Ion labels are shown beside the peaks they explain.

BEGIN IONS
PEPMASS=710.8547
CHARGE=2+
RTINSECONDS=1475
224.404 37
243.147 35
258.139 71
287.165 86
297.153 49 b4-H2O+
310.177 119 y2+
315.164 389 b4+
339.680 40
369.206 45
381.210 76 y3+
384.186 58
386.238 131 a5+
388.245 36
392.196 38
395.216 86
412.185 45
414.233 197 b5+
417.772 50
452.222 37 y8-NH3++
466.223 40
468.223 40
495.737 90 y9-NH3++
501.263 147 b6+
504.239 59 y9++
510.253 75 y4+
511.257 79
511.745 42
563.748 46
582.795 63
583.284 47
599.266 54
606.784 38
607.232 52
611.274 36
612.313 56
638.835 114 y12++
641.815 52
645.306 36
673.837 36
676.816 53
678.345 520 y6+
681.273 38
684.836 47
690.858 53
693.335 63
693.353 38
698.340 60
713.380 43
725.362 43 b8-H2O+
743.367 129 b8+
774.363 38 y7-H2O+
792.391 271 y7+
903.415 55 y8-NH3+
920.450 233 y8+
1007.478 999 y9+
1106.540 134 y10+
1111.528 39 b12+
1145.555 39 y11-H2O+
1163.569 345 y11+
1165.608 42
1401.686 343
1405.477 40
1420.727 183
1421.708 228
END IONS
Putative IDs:
1. SGLGVSQNPAEAYK 99%
Modified residues: none
Elemental formula: C61H97N17O22
Theoretical neutral mass: 1419.6994 Da
Error: -3.2 ppm
Share of listed intensity explained: 63%
Organism: Caulobacter vibrioides
Precursor neutral mass: 1419.695 Da
Peptide ends: one end was not made by the enzyme

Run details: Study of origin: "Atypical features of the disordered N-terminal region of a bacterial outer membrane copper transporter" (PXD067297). Material from Caulobacter vibrioides NA1000 was analysed. Experimental condition: strain: NA1000; medium: PYE. Proteolytic enzyme: trypsin. Data acquired on timsTOF Pro.